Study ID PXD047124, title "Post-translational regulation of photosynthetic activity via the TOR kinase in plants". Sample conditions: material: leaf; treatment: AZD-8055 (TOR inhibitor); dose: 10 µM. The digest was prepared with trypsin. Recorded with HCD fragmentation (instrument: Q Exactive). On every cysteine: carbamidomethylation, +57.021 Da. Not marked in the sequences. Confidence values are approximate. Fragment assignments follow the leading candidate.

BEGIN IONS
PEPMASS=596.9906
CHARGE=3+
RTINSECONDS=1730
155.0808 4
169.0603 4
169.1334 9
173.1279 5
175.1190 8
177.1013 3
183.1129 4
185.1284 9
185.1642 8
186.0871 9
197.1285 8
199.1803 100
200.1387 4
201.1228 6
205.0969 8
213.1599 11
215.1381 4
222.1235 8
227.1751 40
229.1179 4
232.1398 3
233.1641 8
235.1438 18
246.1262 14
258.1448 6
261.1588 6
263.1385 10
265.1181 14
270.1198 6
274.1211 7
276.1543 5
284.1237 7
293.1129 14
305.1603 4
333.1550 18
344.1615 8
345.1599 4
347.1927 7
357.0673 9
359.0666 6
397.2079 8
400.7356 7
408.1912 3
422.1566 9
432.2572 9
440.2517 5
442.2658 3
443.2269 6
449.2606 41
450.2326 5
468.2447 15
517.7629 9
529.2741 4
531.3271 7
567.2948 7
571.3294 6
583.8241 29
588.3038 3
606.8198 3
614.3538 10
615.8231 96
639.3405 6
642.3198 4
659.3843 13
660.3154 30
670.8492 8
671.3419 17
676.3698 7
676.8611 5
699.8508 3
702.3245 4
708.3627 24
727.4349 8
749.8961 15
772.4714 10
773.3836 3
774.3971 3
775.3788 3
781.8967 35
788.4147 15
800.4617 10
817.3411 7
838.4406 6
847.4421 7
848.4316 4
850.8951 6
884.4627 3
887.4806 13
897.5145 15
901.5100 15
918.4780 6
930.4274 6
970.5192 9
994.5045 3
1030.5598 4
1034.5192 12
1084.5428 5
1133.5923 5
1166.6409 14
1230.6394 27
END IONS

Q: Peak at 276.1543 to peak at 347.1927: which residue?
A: It works out to 71.0384, which fits alanine (A) (residue mass 71.0371).

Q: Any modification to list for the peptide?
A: Yes, it bears oxidation on M8.

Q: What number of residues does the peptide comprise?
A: A total of 16 residues.

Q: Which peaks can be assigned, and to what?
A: y2 276.1543, y3 347.1927, y6 660.3154, y7 788.4147, y8 887.4806, y9 1034.5192, y9^2 517.7629, y10 1133.5923, y10^2 567.2948, y11 1230.6394, y11^2 615.8231, y13^2 708.3627, y14^2 781.8967, y15^2 838.4406, b2 227.1751, y2-H2O 258.1448, y9-CH4SO 970.5192, y11-CH4SO 1166.6409, y11-CH4SO^2 583.8241, y11-H2O^2 606.8198, y12-H2O^2 670.8492, y12-NH3^2 671.3419, y13-NH3^2 699.8508, y14-CH4SO^2 749.8961, y14-NH3^2 773.3836, b8-H2O 884.4627, a2 199.1803, internal PV-CO 169.1334, internal FG-CO 177.1013, internal GQ 186.0871, internal PV 197.1285, internal FG 205.0969, internal LF-CO 233.1641, internal LF 261.1588, internal FGQ 333.1550, internal PVM(ox) 344.1615, internal PVM(ox)VK 571.3294

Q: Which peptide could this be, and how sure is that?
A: LLFGQPVM(ox)VKPSEAEK, 0.99

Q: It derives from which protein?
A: RNA-binding protein 39 (LOC104224912, A0A1U7W8I2, Nicotiana sylvestris), residues 278 to 293; it is shared, with other genes numbering 2.

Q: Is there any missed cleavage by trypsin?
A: Zero missed sites.

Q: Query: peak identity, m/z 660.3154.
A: What appears at m/z 660.3154 is y6, namely the last 6 residues (PSEAEK), charge 1+.

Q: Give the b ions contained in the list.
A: b2.